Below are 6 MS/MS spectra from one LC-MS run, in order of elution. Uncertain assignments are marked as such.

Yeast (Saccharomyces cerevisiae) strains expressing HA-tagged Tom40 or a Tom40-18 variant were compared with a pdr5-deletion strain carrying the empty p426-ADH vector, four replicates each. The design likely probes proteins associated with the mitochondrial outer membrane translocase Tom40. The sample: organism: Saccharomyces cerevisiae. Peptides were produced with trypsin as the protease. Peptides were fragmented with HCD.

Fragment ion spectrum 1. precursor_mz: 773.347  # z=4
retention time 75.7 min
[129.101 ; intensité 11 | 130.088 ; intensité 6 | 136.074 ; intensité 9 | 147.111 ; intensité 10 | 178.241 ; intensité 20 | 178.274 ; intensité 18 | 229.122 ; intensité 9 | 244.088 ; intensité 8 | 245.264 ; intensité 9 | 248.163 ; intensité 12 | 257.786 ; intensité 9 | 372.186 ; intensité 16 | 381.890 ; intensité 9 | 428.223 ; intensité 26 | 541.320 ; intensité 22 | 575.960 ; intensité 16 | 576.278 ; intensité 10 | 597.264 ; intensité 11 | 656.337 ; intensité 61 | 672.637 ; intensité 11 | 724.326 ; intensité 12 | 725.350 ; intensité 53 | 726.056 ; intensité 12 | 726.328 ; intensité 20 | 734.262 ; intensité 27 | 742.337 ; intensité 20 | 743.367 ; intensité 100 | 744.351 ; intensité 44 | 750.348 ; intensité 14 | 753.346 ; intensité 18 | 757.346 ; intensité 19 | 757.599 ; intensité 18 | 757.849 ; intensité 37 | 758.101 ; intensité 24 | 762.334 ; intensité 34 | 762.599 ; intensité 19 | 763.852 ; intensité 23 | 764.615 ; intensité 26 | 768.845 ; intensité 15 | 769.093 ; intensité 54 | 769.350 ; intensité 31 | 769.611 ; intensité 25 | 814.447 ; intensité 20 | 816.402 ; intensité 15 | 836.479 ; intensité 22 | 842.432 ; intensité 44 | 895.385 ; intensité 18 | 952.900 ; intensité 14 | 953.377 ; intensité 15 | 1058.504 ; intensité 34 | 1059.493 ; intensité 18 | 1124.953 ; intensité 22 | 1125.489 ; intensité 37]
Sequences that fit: {"RDGVLDSVTDQDSKDSTYSM(+15.99)SSTLSLTK with a calcium ion in place of two protons (+37.947 Da); the site is not settled": "weak"}
Peak assignments: 129.101 (y1-H2O), 130.088 (y1-NH3), 136.074 (Imm-Y), 147.111 (y1), 248.163 (y2), 372.186 (b7 2+), 428.223 (b4), 541.320 (b5), 597.264 (y16 3+), 656.337 (b6), 725.350 (b7-H2O), 726.328 (b7-NH3), 743.367 (b7), 750.348 (b14-NH3 2+), 757.346 (precursor-CH4SO 4+), 757.599 (precursor-CH4SO 4+ iso1), 757.849 (precursor-CH4SO 4+ iso2), 758.101 (precursor-CH4SO 4+ iso3), 768.845 (precursor-H2O 4+), 769.093 (precursor-NH3 4+), 769.350 (precursor-NH3 4+ iso1), 836.479 (y8), 842.432 (b8), 895.385 (y16 2+), 952.900 (y17 2+), 1058.504 (b10), 1124.953 (y20 2+)

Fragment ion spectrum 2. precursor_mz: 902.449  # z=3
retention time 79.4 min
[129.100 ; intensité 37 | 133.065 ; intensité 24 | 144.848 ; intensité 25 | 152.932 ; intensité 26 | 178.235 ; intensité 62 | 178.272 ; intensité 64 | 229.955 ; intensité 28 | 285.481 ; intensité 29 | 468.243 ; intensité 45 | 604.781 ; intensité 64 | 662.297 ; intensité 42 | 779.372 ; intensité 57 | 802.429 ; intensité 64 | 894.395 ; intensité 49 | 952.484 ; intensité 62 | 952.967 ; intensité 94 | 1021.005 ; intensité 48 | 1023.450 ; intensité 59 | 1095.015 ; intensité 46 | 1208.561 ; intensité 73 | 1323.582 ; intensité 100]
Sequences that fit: {"FKELFHPEQLIN(+0.98)GKEDAANNYAR": "strong"}
Theoretical neutral mass: 2704.3245 Da
Share of listed intensity explained: 55%
Bond coverage: 7 of 22
Order not fixed by the main ion series: F1-F5, P7-I11, G13-K14, A17-R23
Peak assignments: 468.243 (internal PEQL), 604.781 (y11 2+), 662.297 (y12 2+), 779.372 (y7), 802.429 (b6), 894.395 (y8), 1021.005 (y18 2+), 1023.450 (y9), 1208.561 (y11), 1323.582 (y12)

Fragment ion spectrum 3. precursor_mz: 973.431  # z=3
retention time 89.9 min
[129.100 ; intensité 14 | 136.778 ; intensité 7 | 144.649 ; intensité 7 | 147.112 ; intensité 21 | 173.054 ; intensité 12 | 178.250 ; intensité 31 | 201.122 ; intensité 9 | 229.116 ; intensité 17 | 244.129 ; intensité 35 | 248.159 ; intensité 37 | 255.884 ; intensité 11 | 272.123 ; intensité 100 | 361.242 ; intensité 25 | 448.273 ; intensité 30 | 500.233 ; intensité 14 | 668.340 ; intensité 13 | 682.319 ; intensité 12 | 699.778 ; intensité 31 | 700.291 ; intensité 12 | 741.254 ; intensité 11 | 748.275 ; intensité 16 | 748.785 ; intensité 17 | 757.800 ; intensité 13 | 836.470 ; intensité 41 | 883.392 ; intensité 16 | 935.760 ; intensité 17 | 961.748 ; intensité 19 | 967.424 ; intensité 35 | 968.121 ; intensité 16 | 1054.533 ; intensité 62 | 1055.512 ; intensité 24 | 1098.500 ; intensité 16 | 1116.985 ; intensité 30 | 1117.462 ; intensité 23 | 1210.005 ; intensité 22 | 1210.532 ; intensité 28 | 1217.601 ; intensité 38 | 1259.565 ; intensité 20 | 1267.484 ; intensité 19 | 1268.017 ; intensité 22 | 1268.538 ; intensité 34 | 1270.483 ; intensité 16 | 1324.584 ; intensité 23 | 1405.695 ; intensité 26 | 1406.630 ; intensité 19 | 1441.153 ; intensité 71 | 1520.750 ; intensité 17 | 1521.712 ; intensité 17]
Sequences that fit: {"DGVLDSVTDQDSKDSTYSMSSTLSLTK plus a calcium ion in place of two protons (+37.947 Da), site not determined": "strong"}
Peak assignments: 129.100 (y1-H2O), 147.112 (y1), 173.054 (b2), 201.122 (internal VT), 229.116 (internal LD), 244.129 (a3), 248.159 (y2), 272.123 (b3), 361.242 (y3), 448.273 (y4), 500.233 (b5), 699.778 (b13 2+), 748.785 (b14-NH3 2+), 836.470 (y8), 967.424 (precursor-H2O 3+), 1054.533 (y10), 1116.985 (y20 2+), 1210.005 (y22 2+), 1217.601 (y11), 1270.483 (b12), 1405.695 (y13)

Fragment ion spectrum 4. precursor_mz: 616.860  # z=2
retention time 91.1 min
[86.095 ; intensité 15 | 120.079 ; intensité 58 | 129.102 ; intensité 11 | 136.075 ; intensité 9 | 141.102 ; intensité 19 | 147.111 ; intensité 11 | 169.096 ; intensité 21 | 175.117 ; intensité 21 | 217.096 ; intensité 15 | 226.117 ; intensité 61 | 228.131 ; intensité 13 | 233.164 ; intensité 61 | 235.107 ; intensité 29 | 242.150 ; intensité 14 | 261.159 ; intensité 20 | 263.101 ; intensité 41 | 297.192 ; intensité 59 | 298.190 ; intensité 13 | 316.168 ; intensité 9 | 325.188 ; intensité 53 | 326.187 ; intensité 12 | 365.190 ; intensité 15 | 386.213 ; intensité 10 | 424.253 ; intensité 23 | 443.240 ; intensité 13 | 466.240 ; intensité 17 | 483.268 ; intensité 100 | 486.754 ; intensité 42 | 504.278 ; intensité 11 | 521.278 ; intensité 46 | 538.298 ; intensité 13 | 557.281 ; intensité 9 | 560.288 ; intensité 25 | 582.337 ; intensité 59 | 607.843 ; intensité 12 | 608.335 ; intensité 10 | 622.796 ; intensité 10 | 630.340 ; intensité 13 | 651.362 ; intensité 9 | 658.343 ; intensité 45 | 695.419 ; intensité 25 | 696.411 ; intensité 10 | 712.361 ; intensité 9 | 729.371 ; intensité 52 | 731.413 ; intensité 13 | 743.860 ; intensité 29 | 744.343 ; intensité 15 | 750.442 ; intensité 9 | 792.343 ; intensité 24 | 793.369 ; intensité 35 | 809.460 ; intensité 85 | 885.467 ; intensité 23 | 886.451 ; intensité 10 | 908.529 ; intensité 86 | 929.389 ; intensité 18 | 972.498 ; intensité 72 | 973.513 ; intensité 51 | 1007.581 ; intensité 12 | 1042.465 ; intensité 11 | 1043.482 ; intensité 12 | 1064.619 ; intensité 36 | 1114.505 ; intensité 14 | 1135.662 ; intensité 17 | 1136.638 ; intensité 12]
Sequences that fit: {"PAGVVNIVPGPGR": "very strong"}
Theoretical neutral mass: 1231.7037 Da
Share of listed intensity explained: 48%
Bond coverage: 10 of 12
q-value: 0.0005
Order not fixed by the main ion series: G10-G12
Peak assignments: 86.095 (Imm-L/I), 141.102 (a2), 169.096 (b2), 175.117 (y1), 226.117 (b3), 228.131 (internal NI), 297.192 (a4), 325.188 (b4), 386.213 (y4), 424.253 (b5), 466.240 (y5-NH3), 483.268 (y5), 521.278 (b6-NH3), 538.298 (b6), 582.337 (y6), 607.843 (precursor-H2O 2+), 608.335 (precursor-NH3 2+), 695.419 (y7), 750.442 (b8), 809.460 (y8), 908.529 (y9), 1007.581 (y10), 1064.619 (y11), 1135.662 (y12)

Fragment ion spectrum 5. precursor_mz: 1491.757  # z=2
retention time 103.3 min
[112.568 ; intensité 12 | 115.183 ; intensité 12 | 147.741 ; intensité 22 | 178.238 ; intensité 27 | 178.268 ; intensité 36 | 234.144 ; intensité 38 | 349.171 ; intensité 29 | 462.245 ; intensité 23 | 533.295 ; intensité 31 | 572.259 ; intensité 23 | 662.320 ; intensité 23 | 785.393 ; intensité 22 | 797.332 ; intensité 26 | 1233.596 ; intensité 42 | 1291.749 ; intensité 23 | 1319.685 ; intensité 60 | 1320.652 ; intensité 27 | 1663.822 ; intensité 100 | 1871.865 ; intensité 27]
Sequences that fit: {"ISGDGGLANAAAIAHPSFVSIEEIEAIDSK": "weak"}
Peak assignments: 234.144 (y2), 349.171 (y3), 533.295 (y5), 785.393 (b9), 1233.596 (y11), 1319.685 (b15), 1663.822 (y15)

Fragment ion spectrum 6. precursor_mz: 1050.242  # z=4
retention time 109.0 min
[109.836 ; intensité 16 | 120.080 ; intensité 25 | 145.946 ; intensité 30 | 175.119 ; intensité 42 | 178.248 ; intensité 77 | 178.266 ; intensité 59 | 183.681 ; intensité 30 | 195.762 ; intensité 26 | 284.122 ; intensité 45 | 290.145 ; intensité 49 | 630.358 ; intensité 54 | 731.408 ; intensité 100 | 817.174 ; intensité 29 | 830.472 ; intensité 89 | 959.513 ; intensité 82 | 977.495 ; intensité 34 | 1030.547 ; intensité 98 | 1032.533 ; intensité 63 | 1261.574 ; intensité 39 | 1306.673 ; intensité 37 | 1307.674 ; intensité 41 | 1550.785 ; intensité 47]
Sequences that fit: {"M(+15.99)QSDTQEVNDITTLATLHYN(+0.98)GSTPADAFEAEVTNILDR": "weak", "M(+15.99)QSDTQEVN(+0.98)DITTLATLHYNGSTPADAFEAEVTNILDR": "very weak"}
Peak assignments for the leading candidate: 120.080 (Imm-F), 175.119 (y1), 284.122 (internal PAD), 290.145 (y2), 630.358 (y5), 731.408 (y6), 830.472 (y7), 959.513 (y8), 1030.547 (y9), 1306.673 (y11), 1307.674 (y11 iso1)